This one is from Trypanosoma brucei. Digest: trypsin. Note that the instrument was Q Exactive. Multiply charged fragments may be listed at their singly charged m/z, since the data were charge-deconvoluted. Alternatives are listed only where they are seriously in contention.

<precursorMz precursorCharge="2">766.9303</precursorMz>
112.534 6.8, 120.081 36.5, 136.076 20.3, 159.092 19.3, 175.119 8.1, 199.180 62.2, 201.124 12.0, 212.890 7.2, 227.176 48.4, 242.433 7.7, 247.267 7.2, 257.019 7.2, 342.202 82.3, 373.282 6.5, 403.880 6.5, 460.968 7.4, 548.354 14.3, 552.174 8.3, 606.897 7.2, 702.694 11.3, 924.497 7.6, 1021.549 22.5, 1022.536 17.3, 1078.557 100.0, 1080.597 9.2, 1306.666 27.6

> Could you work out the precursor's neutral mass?
From (m/z − 1.00728) × 2 we get 1531.846 Da.

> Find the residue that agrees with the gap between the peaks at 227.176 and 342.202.
The residue matching the gap of 115.026 is aspartate (D), residue mass 115.027.

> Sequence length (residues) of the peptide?
Its length is 13 residues.

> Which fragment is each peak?
Imm-F 120.08, y(1) 175.12, a(2) 199.18, b(2) 227.18, b(3) 342.20, y(4) 548.35, y(7) 924.50, y(8) 1021.55, y(9) 1078.56, y(11) 1306.67

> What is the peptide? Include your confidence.
LLDIGPNFDFILR
Chance of being right: 0.99